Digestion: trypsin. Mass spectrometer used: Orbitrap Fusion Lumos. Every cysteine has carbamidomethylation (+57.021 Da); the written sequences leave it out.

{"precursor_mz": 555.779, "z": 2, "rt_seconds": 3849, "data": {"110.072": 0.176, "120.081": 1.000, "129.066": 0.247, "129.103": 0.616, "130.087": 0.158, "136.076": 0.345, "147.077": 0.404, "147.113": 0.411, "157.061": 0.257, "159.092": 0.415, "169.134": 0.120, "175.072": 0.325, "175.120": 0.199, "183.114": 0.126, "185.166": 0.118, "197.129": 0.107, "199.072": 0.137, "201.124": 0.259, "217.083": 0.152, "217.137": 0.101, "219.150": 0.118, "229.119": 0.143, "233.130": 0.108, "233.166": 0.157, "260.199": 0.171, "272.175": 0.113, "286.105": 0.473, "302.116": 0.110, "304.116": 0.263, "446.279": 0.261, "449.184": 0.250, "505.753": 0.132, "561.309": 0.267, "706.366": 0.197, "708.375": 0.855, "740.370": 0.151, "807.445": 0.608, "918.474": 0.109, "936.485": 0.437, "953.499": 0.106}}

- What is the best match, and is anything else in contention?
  {"SSEVFDWIK": "confident, 99%"}

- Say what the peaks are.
  120.08 = Imm-F | 129.10 = y(1)-H2O | 130.09 = y(1)-NH3 | 147.08 = a(2) | 147.11 = y(1) | 157.06 = b(2)-H2O | 159.09 = Imm-W | 175.07 = b(2) | 199.07 = internal-SE-H2O | 201.12 = internal-EV-CO | 217.08 = internal-SE | 229.12 = internal-EV | 260.20 = y(2) | 286.11 = b(3)-H2O | 302.12 = internal-DW | 304.12 = b(3) | 446.28 = y(3) | 449.18 = internal-FDW | 561.31 = y(4) | 708.38 = y(5) | 807.45 = y(6) | 918.47 = y(7)-H2O | 936.49 = y(7)

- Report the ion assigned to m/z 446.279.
  The identity of the m/z 446.279 peak is y(3): the last 3 residues (WIK), charge 1+.

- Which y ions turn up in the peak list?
  y1, y2, y3, y4, y5, y6 and y7.

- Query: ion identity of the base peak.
  At m/z 120.081 the ion is Imm-F, which denotes the immonium ion of phenylalanine.